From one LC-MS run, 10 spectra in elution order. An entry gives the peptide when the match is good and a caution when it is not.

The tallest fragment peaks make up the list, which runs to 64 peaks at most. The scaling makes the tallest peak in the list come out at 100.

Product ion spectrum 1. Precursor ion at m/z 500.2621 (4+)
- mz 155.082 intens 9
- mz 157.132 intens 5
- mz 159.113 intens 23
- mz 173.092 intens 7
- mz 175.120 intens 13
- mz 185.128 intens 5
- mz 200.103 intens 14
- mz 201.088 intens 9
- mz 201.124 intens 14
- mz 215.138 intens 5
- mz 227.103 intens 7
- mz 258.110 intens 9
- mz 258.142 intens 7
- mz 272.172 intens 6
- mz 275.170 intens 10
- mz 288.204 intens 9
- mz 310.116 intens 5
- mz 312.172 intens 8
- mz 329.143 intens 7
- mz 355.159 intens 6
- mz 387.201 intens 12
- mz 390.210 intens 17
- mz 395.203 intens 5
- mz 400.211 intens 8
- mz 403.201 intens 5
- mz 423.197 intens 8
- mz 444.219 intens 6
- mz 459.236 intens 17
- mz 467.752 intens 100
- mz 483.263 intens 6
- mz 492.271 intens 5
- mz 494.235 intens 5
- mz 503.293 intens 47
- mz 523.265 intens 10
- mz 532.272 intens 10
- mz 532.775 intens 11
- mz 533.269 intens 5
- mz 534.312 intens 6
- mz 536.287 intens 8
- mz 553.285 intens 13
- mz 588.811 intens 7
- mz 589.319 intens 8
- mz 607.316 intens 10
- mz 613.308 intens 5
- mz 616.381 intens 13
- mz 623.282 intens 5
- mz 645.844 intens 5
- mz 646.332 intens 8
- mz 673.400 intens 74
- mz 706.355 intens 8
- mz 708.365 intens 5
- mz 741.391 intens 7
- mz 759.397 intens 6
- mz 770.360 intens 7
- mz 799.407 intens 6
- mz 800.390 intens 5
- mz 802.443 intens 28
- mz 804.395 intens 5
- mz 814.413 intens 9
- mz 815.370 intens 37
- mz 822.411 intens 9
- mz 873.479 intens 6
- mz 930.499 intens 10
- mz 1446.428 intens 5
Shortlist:
#1 GDHLLATNLEPQRPSHGR	very high, 99%
Peak labels: y1 175.120, b3 310.116, y8(3+) 312.172, internal-EPQ 355.159, a4 395.203, b8-NH3(2+) 403.201, b4 423.197, y8-NH3(2+) 459.236, y8(2+) 467.752, y9-H2O(2+) 523.265, y9(2+) 532.272, b10(2+) 532.775, b5 536.287, y5 553.285, y10(2+) 588.811, b6-H2O 589.319, b6 607.316, y11(2+) 645.844, b7 708.365, b8-H2O 804.395, b8 822.411

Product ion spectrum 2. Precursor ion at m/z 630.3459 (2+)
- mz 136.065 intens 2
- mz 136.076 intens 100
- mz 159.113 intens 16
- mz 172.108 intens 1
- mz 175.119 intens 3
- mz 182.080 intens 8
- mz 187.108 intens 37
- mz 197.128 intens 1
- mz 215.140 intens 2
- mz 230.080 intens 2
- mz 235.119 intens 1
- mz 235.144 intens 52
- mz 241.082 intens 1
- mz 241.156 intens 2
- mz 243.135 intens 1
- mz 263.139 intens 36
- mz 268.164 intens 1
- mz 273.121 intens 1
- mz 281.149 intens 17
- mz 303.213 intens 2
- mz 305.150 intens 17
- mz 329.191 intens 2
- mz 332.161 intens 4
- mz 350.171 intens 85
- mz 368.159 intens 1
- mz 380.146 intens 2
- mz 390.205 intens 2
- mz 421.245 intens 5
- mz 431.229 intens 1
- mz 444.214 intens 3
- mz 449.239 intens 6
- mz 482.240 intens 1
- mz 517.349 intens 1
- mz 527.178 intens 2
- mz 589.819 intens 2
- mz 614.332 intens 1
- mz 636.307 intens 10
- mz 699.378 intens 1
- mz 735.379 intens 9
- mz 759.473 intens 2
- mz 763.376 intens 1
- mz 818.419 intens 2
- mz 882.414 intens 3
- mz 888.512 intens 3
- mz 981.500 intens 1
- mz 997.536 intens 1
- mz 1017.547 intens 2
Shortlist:
#1 ELEEEITLRK	high, 90%
Peak labels: a2 215.140, b2 243.135, y2 303.213, y4 517.349, y6 759.473, y7 888.512, y8 1017.547
Probable co-eluting peptide: TDYM[+15.9949]VGSYGPR [z=2] - y1 175.119, y3 329.191, b3 380.146, b4 527.178, y6 636.307, y7 735.379, y8 882.414

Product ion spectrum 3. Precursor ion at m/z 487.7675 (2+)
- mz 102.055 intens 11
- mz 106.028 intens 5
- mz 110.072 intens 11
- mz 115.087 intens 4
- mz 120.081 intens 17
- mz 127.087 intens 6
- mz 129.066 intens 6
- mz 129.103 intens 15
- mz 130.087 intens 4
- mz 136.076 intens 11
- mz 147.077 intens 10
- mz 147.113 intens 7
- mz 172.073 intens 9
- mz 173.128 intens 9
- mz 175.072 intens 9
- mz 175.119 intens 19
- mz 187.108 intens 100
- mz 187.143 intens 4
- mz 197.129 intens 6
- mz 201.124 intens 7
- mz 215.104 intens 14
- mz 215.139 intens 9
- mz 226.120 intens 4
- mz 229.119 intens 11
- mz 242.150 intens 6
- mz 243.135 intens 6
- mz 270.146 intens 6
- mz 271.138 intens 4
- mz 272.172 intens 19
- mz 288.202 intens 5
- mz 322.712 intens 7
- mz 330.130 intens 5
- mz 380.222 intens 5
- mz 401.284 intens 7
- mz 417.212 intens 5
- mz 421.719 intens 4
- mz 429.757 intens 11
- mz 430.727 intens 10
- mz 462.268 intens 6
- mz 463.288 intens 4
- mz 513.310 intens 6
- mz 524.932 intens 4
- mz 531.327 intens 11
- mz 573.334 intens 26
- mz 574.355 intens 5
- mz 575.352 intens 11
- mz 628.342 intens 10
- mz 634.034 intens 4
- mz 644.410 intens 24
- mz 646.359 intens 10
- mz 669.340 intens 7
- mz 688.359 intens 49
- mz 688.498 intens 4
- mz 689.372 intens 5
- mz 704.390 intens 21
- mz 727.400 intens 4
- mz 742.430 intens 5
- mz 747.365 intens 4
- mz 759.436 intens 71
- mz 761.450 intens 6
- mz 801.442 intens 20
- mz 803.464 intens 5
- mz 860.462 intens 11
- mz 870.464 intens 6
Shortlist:
#1 NGVELSSLR	high, 90%
Peak labels: E immonium 102.055, b2 172.073, y1 175.119, b3 271.138, y2 288.202, y4 462.268, y5 575.352, y6 704.390, y7 803.464
Probable co-eluting peptide: SSLDGDIIR [z=2] - b2 175.072, y3 401.284, y5 573.334, y6 688.359, y7 801.442

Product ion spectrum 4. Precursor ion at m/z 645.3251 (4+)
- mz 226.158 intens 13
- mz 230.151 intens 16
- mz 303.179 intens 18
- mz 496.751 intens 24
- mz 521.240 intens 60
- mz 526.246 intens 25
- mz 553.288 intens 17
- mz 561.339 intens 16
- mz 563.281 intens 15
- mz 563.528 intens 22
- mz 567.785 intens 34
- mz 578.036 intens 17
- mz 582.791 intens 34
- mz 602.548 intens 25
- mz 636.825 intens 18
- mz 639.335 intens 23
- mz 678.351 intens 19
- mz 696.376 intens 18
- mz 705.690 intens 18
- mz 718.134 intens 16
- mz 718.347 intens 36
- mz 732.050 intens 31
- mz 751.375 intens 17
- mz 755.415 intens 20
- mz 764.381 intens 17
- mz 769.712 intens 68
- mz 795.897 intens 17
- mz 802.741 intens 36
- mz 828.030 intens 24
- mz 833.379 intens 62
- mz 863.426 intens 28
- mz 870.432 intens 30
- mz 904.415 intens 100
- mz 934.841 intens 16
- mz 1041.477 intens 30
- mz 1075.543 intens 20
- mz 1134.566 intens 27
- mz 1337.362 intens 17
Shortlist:
#1 TAVGHDREGQLILFHADGQTEQR	high, 90%
Peak labels: y2 303.179, y9(2+) 521.240, b10(2+) 526.246, b11(2+) 582.791, b12(2+) 639.335, y6 718.347, y20(3+) 769.712, y21(3+) 802.741, y7 833.379, y8 904.415, y9 1041.477

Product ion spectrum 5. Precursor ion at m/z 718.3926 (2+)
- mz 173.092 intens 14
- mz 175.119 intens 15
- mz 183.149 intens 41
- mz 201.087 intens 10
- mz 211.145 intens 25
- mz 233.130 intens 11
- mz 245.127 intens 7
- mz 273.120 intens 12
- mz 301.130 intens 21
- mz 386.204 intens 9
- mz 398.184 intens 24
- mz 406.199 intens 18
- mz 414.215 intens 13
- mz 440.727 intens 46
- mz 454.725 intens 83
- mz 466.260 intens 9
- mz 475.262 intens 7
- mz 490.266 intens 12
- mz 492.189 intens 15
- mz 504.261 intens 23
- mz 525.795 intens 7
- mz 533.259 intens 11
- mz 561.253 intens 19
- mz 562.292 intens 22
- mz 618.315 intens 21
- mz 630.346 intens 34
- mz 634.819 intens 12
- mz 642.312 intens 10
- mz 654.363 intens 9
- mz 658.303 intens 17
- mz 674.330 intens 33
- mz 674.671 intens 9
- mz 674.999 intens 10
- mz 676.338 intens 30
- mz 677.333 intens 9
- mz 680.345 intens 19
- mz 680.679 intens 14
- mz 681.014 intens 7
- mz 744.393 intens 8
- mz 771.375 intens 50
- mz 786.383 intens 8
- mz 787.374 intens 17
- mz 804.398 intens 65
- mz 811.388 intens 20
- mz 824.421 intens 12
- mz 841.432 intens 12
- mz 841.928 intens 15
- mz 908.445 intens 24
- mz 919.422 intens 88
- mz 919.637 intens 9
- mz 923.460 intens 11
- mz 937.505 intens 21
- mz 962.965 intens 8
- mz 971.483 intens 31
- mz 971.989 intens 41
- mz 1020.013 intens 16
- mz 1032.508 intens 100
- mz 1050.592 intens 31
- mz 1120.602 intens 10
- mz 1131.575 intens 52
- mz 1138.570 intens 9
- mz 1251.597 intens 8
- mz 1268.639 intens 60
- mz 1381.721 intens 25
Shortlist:
#1 SANILLDKDFTAK	high, 90%
Peak labels: a3 245.127, b3 273.120, b4 386.204, y4 466.260, y9(2+) 525.795, y11-H2O(2+) 630.346, y7 824.421, y8 937.505, y9 1050.592
Probable co-eluting peptide: IPPYHYIHVLDQNSNVSR [z=3] - y1 175.119, b2 211.145, y4 475.262, y5 562.292, y6 676.338, y7 804.398, y8 919.422, y9 1032.508, b9 1120.602, y10 1131.575, y11 1268.639, y12 1381.721

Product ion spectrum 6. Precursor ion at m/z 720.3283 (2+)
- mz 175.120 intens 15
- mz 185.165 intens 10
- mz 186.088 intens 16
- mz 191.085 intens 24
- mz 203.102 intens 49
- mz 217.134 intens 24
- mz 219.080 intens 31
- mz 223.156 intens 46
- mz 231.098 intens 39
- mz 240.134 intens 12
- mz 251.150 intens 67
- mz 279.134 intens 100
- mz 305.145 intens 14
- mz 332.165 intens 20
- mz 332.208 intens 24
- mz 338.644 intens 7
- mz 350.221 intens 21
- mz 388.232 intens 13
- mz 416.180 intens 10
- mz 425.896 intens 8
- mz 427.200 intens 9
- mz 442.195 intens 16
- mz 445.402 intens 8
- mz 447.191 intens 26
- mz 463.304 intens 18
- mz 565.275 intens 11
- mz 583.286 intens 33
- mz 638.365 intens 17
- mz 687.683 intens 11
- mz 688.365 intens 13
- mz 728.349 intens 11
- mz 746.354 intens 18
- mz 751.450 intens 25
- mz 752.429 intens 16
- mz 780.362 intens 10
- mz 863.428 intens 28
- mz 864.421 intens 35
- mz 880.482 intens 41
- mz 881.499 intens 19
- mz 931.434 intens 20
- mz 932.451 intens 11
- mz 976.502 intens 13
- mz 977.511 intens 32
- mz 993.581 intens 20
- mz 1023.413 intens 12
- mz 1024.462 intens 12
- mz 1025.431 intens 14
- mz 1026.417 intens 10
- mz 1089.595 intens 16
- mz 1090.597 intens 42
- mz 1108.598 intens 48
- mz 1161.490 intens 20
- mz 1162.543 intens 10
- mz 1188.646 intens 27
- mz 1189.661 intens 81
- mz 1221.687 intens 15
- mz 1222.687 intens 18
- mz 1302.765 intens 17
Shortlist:
#1 TEGQYSGFKYPY	high, 90%
Peak labels: a2 203.102, b2 231.098, y2 279.134, b4 416.180, y3 442.195, y8 1024.462
Probable co-eluting peptide: M[+15.9949]ALDIEIATYRK [z=2] - b2 219.080, b3 332.165, b4 447.191, y5 638.365, y6 751.450, y7 880.482, y9 1108.598, y10 1221.687

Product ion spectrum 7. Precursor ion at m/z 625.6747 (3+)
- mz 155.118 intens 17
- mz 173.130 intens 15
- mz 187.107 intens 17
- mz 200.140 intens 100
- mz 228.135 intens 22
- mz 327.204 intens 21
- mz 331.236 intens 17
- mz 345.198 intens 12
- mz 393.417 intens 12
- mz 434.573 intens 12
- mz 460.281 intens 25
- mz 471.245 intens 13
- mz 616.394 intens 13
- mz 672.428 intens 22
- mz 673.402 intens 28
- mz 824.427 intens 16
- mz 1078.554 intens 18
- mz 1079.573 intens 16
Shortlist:
#1 NLVNKEVM[+15.9949]QMLVELAK	low, 50%
#2 NLVNKEVMQM[+15.9949]LVELAK	very low, 35%
Peak labels for the first candidate: a2 200.140, b2 228.135, b3 327.204, y3 331.236, y4 460.281, y6 672.428, y9 1078.554

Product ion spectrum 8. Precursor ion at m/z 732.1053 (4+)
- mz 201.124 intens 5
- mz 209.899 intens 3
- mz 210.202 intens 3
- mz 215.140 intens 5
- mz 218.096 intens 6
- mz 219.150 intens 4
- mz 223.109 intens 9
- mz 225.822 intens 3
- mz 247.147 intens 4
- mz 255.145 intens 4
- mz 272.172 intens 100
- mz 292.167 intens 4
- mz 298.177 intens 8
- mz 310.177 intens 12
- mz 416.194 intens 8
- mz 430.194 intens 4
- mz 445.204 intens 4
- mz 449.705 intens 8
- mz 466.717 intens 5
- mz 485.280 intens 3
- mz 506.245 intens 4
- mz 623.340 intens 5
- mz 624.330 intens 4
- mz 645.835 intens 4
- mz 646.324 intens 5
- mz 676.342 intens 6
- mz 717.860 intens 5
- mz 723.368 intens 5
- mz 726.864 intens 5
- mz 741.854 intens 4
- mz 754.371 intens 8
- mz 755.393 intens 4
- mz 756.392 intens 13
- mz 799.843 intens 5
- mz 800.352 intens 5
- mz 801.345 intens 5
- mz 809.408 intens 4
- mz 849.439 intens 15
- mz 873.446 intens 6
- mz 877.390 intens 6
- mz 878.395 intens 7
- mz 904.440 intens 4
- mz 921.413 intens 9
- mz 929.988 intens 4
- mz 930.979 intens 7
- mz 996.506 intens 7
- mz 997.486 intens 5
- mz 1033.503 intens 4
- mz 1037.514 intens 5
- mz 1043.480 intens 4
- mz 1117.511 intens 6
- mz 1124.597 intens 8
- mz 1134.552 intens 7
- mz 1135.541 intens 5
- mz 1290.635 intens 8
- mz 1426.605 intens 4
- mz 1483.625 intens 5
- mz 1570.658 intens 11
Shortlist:
#1 EDKHFGYTSYSVSNSVKEIMAEIYK	high, 90%
Peak labels: y2-H2O 292.167, y2 310.177, b7-H2O(2+) 430.194, y5 623.340, y6 754.371, y13(2+) 756.392, b14-NH3(2+) 799.843, y15(2+) 849.439, b7 877.390, b7+i 878.395, y16(2+) 930.979, y8 996.506, y9 1124.597, b13-H2O 1483.625

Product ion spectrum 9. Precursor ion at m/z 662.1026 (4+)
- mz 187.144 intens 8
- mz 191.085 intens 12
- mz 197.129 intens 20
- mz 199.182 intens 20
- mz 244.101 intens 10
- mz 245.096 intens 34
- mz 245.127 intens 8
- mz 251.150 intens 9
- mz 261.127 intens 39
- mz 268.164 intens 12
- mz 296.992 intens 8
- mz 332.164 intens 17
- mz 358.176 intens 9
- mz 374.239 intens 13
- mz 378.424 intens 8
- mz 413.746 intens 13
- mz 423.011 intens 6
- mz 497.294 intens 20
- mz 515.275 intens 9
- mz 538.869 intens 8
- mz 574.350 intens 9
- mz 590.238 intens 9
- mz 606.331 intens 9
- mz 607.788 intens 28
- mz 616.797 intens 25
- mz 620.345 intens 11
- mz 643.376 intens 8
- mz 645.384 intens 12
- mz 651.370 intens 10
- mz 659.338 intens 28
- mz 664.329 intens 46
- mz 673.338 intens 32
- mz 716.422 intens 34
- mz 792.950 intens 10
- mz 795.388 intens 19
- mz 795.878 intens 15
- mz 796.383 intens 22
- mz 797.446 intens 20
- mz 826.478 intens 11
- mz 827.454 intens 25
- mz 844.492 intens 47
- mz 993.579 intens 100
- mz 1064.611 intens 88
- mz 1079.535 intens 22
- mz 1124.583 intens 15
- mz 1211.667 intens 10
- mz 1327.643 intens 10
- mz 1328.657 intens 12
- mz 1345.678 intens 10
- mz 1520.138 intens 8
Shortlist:
#1 AVAWLHDHAGSSIPM[+15.9949]LVQAANSLLK	high, 90%
Peak labels: y3(2+) 187.144, y8-H2O(2+) 413.746, y5 574.350, b12-H2O(2+) 607.788, b12(2+) 616.797, y6 645.384, b13-H2O(2+) 664.329, b13(2+) 673.338, y7 716.422, b15(2+) 795.388, y8-H2O 826.478, y8-NH3 827.454, y8 844.492, b13-H2O 1327.643, b13-H2O+i 1328.657, b13 1345.678
Probable co-eluting peptide: IM[+15.9949]APVYFILGGK [z=2] - b2 261.127, b3 332.164, y4 374.239, y9 993.579, y10 1064.611

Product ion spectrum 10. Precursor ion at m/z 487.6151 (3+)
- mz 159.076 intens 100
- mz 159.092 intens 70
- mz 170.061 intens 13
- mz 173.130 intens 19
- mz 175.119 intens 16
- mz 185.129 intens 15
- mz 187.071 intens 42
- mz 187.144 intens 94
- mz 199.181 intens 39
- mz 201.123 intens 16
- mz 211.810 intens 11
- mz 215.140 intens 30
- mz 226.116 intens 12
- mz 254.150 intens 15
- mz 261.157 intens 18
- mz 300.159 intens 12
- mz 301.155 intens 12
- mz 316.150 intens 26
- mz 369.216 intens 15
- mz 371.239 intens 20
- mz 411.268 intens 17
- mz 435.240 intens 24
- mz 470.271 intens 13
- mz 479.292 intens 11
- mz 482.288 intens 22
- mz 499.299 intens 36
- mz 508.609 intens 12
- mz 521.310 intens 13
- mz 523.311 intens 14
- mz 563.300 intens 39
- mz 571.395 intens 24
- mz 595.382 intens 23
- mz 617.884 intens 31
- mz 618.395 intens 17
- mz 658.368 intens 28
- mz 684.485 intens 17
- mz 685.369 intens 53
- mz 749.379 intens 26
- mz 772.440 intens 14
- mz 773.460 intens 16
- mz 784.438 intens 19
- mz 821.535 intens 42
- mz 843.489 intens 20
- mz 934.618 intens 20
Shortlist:
#1 TLTLALVWQLM[+15.9949]R	high, 90%
Peak labels: W immonium 159.092, y1 175.119, a2 187.144, b2 215.140, y3-CH4SO 371.239, y3 435.240, y4-CH4SO 499.299, y4 563.300, b6-H2O 595.382, y5 749.379

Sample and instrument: Organism of origin: Mus musculus. Digestion of the proteins employed trypsin. Mass spectrometer: Orbitrap Exploris 480. Fragmentation method: HCD.